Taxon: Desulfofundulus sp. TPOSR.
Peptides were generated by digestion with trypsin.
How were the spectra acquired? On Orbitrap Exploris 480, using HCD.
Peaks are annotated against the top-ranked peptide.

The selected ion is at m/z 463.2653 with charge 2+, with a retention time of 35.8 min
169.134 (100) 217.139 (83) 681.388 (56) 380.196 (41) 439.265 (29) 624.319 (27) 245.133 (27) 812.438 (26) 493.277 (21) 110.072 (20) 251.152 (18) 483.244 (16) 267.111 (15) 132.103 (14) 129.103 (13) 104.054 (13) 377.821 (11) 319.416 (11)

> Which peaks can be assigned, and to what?
132.103: y1 +L; 439.265: y4 +HLG; 681.388: y6 +LE; 812.438: y7 +M; 245.133: b2 +LM; 624.319: b5 +LEH; 217.139: a2; 251.152: internal HL; 267.111: internal EH; 380.196: internal LEH; 493.277: internal LEHL; 104.054: M immonium; 110.072: H immonium

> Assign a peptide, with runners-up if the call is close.
LMLEHLGL
Probability correct: 99%
Runners-up: n/a

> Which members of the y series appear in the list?
y1, y4, y6 and y7.

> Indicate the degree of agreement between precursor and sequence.
Computed m/z 463.2624, giving +6.2 ppm error.

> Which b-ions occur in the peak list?
b2 and b5.